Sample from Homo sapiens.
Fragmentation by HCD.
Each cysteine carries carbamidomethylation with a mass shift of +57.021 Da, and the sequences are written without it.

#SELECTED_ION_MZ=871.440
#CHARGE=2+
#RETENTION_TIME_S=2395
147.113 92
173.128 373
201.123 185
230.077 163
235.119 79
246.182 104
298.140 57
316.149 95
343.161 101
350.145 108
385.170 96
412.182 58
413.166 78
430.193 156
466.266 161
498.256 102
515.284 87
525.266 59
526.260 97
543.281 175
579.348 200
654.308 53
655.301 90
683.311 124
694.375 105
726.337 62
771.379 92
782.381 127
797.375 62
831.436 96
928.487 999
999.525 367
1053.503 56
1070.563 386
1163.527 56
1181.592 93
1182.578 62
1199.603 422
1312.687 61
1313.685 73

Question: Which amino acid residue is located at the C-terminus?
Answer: Lysine (K)

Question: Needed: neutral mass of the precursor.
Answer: Using (m/z − 1.00728) × 2, the mass is 1740.865 Da.

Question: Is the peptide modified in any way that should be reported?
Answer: Modifications to report: none.

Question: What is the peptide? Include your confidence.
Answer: SIDNLEAAPHDIGYVK, 99%

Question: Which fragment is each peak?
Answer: {"928.487": "y8", "1199.603": "y11", "1070.563": "y10", "173.128": "a2", "999.525": "y9", "579.348": "y5", "201.123": "b2", "543.281": "b5", "230.077": "DN internal", "466.266": "y4", "430.193": "b4", "683.311": "PHDIGY internal", "350.145": "PHD internal", "694.375": "y6", "246.182": "y2", "343.161": "IDN internal", "831.436": "y7", "316.149": "b3", "1181.592": "y11-H2O", "771.379": "y14++", "147.113": "y1", "515.284": "a5", "235.119": "PH internal", "413.166": "b4-NH3", "1313.685": "y12 isotope", "1182.578": "y11-NH3", "726.337": "b7-NH3", "1312.687": "y12", "525.266": "b5-H2O", "412.182": "b4-H2O", "298.140": "b3-H2O", "1163.527": "b11", "654.308": "b6-H2O"}

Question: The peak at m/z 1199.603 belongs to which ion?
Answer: The ion observed at m/z 1199.603 is y11. It represents the last 11 residues (EAAPHDIGYVK), charge 1+.

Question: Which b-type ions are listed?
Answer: b2, b3, b4, b5 and b11.

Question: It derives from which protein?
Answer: N-acetyl-D-glucosamine kinase (NAGK, Q9UJ70), residues 170 to 185.

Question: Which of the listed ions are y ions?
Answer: y1, y2, y4, y5, y6, y7, y8, y9, y10, y11, y12 and y14.